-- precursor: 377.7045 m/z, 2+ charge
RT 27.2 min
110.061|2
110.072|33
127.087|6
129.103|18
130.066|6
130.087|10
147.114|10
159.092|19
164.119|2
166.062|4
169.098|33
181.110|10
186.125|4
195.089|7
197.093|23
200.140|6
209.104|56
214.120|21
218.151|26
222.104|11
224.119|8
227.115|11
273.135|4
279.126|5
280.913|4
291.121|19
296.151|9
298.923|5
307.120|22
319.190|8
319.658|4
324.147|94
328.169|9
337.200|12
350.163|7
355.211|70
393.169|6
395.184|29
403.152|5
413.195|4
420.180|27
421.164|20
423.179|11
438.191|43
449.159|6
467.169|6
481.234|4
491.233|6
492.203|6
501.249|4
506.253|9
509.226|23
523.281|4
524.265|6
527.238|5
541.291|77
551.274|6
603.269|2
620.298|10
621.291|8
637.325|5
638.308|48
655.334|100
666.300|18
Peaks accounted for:
| m/z | ion |
|---|---|
| 147.114 | y1 |
| 218.151 | y2 |
| 355.211 | y3 |
| 541.291 | y4 |
| 655.334 | y5 |
| 328.169 | y5++ |
| 214.120 | b2 |
| 129.103 | y1-H2O |
| 130.087 | y1-NH3 |
| 200.140 | y2-H2O |
| 337.200 | y3-H2O |
| 523.281 | y4-H2O |
| 524.265 | y4-NH3 |
| 638.308 | y5-NH3 |
| 319.658 | y5-NH3++ |
| 197.093 | b2-NH3 |
| 186.125 | a2 |
| 181.110 | internal HA-CO |
| 209.104 | internal HA |
| 296.151 | internal WH-CO |
| 324.147 | internal WH |
| 395.184 | internal WHA |
| 438.191 | internal NWH |
| 509.226 | internal NWHA |
| 110.072 | H immonium |
| 159.092 | W immonium |
Plausible peptides:
1) VNWHAK 0.99
Modified residues: none
Formula: C35H51N11O8
Calculated mass: 753.3922 Da
Bonds covered: 5 of 5
Taxon: Homo sapiens

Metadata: Species sampled: Homo sapiens. Tandem mass spectra were obtained by HCD.